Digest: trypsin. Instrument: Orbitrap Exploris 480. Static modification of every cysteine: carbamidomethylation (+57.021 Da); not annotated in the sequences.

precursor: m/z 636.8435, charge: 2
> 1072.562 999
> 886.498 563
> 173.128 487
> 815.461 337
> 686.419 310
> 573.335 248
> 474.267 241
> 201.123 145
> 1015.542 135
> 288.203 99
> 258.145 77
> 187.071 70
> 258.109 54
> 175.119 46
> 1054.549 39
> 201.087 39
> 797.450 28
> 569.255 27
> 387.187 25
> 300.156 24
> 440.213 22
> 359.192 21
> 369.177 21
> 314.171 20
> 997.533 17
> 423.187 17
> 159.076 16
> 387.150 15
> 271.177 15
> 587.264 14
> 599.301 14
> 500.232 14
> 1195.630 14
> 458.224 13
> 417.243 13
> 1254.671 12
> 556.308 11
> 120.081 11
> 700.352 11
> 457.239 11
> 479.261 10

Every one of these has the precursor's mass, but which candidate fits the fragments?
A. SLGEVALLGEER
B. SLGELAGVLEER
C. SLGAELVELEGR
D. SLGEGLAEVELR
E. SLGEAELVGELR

Option E, SLGEAELVGELR. Matches (b and y ions) = 7 for A, 7 for B, 8 for C, 9 for D and 16 for E.

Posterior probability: 0.99
Fragment annotation: 175.12 = y(1), 288.20 = y(2), 417.24 = y(3), 474.27 = y(4), 573.34 = y(5), 686.42 = y(6), 815.46 = y(7), 886.50 = y(8), 1015.54 = y(9), 1072.56 = y(10), 201.12 = b(2), 258.15 = b(3), 387.19 = b(4), 458.22 = b(5), 587.26 = b(6), 700.35 = b(7), 271.18 = y(2)-NH3, 457.24 = y(4)-NH3, 556.31 = y(5)-NH3, 797.45 = y(7)-H2O, 997.53 = y(9)-H2O, 1054.55 = y(10)-H2O, 369.18 = b(4)-H2O, 440.21 = b(5)-H2O, 569.26 = b(6)-H2O, 173.13 = a(2), 359.19 = a(4), 159.08 = GE-CO internal, 187.07 = GE internal, 201.09 = EA internal, 258.11 = GEA internal, 300.16 = LGE internal, 314.17 = AEL internal, 387.15 = GEAE internal